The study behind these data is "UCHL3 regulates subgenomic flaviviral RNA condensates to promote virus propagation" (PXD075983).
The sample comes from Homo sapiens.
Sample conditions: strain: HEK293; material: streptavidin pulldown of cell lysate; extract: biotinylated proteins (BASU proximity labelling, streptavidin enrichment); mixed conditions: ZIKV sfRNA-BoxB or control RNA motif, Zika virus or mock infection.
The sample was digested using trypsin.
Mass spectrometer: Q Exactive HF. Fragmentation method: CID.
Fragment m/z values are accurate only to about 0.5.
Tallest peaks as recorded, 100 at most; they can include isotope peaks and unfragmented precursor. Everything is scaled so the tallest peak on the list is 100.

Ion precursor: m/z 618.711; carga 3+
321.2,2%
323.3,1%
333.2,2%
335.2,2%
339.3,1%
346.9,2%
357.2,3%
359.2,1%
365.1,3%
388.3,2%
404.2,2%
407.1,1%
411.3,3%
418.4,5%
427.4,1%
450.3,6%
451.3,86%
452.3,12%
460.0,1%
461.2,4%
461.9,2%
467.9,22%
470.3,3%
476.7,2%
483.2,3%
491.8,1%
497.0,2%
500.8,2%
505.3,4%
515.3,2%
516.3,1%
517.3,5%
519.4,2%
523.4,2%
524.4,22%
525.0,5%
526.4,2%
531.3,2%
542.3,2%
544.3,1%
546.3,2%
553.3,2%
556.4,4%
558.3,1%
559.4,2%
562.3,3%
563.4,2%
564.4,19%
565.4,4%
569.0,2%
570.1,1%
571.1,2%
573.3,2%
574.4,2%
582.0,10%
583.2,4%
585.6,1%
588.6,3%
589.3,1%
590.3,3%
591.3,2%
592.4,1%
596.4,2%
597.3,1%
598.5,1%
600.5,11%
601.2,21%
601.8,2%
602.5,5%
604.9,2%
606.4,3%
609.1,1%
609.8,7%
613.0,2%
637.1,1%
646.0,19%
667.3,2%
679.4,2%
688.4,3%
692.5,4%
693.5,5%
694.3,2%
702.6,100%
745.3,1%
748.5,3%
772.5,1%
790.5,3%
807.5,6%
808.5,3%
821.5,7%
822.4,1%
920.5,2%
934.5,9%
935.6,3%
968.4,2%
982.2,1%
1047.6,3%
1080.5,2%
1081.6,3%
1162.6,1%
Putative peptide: [TMTpro]-ITSSQILDQLK[TMTpro]
Match confidence: 99%
Alternatives: none in contention
Elemental formula: C70[13C]14H146N16[15N]4O25
Intensity explained: 64%
Taxon: Homo sapiens
Peptide ends: one end was not made by the enzyme
Fragment assignments:
451.3,y1
564.4,y2
692.5,y3
807.5,y4
517.3,y6(2+)
418.4,b1
606.4,b3
821.5,b5
411.3,b5(2+)
934.5,b6
467.9,b6(2+)
1047.6,b7
524.4,b7(2+)
582.0,b8(2+)
646.0,b9(2+)
702.6,b10(2+)
790.5,y4-NH3
452.3,y1 iso1
565.4,y2 iso1
808.5,y4 iso1
822.4,b5 iso1
935.6,b6 iso1